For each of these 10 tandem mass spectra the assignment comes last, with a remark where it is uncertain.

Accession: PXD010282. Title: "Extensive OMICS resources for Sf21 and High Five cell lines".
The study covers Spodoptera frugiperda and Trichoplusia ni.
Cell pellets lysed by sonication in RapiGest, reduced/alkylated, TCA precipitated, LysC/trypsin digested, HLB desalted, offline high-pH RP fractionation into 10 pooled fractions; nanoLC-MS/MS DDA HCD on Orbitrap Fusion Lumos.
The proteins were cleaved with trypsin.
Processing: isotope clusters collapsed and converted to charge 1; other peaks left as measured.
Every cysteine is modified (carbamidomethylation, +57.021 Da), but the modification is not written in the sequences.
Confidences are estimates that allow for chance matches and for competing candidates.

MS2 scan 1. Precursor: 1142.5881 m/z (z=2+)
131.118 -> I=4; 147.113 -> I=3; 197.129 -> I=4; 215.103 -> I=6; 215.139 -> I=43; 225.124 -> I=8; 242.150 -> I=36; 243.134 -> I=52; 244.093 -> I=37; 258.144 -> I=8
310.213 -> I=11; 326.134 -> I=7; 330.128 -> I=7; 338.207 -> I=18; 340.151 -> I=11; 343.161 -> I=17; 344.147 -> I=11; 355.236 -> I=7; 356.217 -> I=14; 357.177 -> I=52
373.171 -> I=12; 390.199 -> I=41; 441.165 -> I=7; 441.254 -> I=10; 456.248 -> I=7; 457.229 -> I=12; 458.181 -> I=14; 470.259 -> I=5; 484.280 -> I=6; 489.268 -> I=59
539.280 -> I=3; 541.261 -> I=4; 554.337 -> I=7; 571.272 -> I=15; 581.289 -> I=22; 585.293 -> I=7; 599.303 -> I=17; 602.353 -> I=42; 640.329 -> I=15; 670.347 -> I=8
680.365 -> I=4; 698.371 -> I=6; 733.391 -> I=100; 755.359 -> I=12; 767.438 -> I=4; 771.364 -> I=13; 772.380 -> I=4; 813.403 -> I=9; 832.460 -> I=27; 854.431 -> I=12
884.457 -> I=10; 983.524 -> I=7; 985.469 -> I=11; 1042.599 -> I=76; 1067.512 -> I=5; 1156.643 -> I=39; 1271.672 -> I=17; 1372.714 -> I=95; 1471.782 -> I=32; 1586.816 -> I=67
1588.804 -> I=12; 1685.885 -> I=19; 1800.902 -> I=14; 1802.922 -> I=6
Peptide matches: {"EILQDVDVTDNPLVMIVNEK": "99%"}
What each peak is: y1 = 147.113 | internal DV = 215.103 | a2 = 215.139 | b2-H2O = 225.124 | internal LQ = 242.150 | b2 = 243.134 | internal QD = 244.093 | y2-H2O = 258.144 | internal PLV = 310.213 | internal DVD = 330.128 | b3-H2O = 338.207 | internal QDV = 343.161 | internal ILQ = 355.236 | b3 = 356.217 | internal LQD = 357.177 | y3-NH3 = 373.171 | y3 = 390.199 | internal PLVM = 441.254 | internal LQDV = 456.248 | internal ILQD = 470.259 | b4 = 484.280 | y4 = 489.268 | internal PLVMI = 554.337 | b5-H2O = 581.289 | b5 = 599.303 | y5 = 602.353 | b6-H2O = 680.365 | b6 = 698.371 | y6 = 733.391 | b7 = 813.403 | y7 = 832.460 | y9 = 1042.599 | y10 = 1156.643 | y11 = 1271.672 | y12 = 1372.714 | y13 = 1471.782 | y14 = 1586.816 | y15 = 1685.885 | y16 = 1800.902

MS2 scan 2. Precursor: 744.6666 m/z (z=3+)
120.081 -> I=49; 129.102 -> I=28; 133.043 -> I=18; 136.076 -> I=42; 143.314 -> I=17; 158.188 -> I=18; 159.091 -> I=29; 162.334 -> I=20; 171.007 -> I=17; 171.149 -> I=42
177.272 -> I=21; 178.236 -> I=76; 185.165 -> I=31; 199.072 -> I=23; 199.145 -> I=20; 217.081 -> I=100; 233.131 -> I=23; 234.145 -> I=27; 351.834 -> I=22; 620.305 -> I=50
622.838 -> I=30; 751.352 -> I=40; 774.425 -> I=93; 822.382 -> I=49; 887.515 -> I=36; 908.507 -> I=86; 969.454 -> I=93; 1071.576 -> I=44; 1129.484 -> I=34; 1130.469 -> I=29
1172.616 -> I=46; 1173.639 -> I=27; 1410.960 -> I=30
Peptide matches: {"VVWDTQNPYCFAMSNNTGK": "90%"}
What each peak is: imm. F = 120.081 | y1-H2O = 129.102 | imm. C(cam) = 133.043 | imm. Y = 136.076 | imm. W = 159.091 | a2 = 171.149 | b2 = 199.145 | y6 = 620.305 | y7 = 751.352 | y8 = 822.382 | y9 = 969.454 | y10 = 1129.484

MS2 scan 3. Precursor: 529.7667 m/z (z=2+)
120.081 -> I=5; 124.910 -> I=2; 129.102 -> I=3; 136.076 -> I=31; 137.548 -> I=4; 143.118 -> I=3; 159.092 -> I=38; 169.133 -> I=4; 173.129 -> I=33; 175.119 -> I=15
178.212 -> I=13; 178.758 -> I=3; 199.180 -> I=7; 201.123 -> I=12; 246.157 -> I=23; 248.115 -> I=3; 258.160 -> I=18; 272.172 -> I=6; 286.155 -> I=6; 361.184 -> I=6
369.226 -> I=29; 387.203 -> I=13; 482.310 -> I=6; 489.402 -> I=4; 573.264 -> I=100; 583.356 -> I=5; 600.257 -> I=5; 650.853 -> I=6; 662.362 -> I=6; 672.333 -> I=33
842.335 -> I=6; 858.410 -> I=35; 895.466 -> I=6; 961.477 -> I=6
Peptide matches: {"SLWVPDDAR": "99%"}
What each peak is: imm. W = 159.092 | a2 = 173.129 | y1 = 175.119 | b2 = 201.123 | y2 = 246.157 | internal WV-CO = 258.160 | internal WV = 286.155 | y3 = 361.184 | b3 = 387.203 | y5 = 573.264 | y6 = 672.333 | y7 = 858.410

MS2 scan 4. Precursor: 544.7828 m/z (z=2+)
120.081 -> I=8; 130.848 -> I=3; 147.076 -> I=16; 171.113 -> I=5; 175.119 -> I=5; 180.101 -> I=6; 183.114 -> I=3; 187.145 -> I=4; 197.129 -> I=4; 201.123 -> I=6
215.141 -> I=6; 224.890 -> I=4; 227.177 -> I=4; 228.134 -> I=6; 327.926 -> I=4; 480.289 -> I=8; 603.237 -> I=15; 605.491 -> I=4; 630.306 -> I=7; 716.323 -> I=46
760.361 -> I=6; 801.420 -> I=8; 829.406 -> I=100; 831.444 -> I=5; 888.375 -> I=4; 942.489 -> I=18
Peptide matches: {"TRDDDILLGA": "90%"}
What each peak is: y2 = 147.076 | internal LG = 171.113 | internal IL = 227.177 | b5 = 603.237 | b6 = 716.323 | b7 = 829.406 | b8 = 942.489

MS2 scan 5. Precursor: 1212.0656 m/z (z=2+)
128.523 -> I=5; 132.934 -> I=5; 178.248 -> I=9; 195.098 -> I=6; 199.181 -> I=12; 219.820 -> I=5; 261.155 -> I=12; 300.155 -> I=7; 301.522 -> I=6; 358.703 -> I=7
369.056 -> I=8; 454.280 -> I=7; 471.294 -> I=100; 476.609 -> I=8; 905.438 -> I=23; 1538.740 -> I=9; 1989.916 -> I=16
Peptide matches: {"LLGEDSANSTDSQTVSESMPLNK": "60%"}
What each peak is: a2 = 199.181 | y2 = 261.155 | internal LGE = 300.155 | y4 = 471.294 | y8 = 905.438

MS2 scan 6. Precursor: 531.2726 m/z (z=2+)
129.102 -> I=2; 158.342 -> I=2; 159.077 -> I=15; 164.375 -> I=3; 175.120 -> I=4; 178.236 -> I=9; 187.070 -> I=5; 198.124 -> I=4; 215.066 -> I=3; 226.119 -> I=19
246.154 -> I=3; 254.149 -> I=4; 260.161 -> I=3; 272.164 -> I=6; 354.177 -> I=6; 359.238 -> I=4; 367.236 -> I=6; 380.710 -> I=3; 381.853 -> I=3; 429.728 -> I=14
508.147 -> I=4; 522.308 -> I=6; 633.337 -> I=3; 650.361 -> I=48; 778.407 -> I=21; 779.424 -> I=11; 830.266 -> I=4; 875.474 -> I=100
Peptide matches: {"DAPQQYIAR": "99%"}
What each peak is: a2 = 159.077 | y1 = 175.120 | b2 = 187.070 | internal PQ-CO = 198.124 | internal PQ = 226.119 | y2 = 246.154 | internal PQQ = 354.177 | y3 = 359.238 | y7-NH3++ = 429.728 | y4 = 522.308 | y5-NH3 = 633.337 | y5 = 650.361 | y6 = 778.407 | y7 = 875.474

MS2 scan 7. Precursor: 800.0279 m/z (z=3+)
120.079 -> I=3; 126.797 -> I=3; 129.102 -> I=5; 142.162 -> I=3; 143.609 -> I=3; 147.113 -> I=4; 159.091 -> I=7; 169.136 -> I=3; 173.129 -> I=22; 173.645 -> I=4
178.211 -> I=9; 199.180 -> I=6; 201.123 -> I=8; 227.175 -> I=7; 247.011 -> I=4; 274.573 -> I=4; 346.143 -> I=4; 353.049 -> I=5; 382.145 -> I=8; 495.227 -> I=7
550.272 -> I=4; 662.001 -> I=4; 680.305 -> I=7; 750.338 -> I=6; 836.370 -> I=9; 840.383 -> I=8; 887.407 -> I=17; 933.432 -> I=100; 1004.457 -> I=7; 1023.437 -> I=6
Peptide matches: {"ISM(ox)FMPPWTDTAAPSSSNANEK": "80%", "ISMFM(ox)PPWTDTAAPSSSNANEK": "5%"}
These differ only in where the modification sits.
What each peak is (best match): imm. F = 120.079 | y1-H2O = 129.102 | y1 = 147.113 | imm. W = 159.091 | a2 = 173.129 | b2 = 201.123 | internal SM(ox)F = 382.145 | b4 = 495.227 | y8 = 836.370 | y9 = 933.432 | y10 = 1004.457

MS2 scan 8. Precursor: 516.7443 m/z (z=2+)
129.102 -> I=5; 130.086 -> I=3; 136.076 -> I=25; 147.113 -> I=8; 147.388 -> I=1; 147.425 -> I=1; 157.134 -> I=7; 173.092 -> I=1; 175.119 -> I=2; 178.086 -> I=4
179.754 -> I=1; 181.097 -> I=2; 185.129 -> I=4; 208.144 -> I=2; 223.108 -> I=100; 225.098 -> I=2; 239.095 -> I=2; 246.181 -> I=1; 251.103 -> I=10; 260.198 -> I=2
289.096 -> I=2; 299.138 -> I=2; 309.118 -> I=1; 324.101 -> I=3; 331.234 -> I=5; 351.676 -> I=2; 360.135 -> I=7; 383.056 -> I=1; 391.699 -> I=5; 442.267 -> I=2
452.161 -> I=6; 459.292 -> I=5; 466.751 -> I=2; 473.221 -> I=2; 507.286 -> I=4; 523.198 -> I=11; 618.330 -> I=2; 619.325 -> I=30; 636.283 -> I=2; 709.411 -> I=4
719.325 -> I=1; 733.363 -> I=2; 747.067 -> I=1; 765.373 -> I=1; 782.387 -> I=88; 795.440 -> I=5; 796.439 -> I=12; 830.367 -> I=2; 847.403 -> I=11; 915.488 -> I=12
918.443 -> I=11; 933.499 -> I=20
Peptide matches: {"SYYCQALK": "99%"}
What each peak is: y1-H2O = 129.102 | y1-NH3 = 130.086 | imm. Y = 136.076 | y1 = 147.113 | internal AL-CO = 157.134 | internal AL = 185.129 | a2 = 223.108 | b2 = 251.103 | y2 = 260.198 | internal CQ = 289.096 | internal YC = 324.101 | y3 = 331.234 | internal CQA = 360.135 | y6++ = 391.699 | y4-NH3 = 442.267 | internal YCQ = 452.161 | y4 = 459.292 | internal CQAL = 473.221 | internal YCQA = 523.198 | y5 = 619.325 | y6 = 782.387

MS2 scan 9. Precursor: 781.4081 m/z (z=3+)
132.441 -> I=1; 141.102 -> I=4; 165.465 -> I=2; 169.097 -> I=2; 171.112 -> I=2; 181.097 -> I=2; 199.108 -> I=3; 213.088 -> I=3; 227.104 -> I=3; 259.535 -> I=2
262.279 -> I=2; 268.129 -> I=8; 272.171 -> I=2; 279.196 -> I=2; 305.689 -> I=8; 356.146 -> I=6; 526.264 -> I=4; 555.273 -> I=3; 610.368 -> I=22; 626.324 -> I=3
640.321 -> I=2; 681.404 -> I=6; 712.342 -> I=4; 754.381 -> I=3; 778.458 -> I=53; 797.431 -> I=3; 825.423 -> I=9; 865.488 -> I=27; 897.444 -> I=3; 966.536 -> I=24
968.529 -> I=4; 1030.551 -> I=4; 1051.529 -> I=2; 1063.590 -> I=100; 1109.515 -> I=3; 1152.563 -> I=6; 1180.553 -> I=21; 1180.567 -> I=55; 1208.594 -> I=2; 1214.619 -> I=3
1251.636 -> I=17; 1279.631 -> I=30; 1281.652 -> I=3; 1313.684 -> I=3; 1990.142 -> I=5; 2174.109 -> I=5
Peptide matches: {"APDGSQRIPEEVPTSPAPQIPR": "99%"}
What each peak is: a2 = 141.102 | b2 = 169.097 | internal PT-CO = 171.112 | internal PT-H2O = 181.097 | internal PT = 199.108 | internal PD = 213.088 | internal PE = 227.104 | y2 = 272.171 | y5++ = 305.689 | internal PEE = 356.146 | b10++ = 526.264 | y5 = 610.368 | b12++ = 640.321 | y6 = 681.404 | b7 = 712.342 | y7 = 778.458 | a8 = 797.431 | b8 = 825.423 | y8 = 865.488 | y9 = 966.536 | b10 = 1051.529 | y10 = 1063.590 | a11 = 1152.563 | b11 = 1180.553 | a12 = 1251.636 | b12 = 1279.631 | y20 = 2174.109

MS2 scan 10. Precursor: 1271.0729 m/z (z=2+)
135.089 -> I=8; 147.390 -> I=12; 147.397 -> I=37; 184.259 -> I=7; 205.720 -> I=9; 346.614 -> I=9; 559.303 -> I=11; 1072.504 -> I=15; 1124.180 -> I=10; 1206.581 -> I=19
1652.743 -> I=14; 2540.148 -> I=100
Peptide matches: {"KDTSCPSICVASYPTEADTPWR": "60%"}
What each peak is: y4 = 559.303 | y9 = 1072.504 | y14 = 1652.743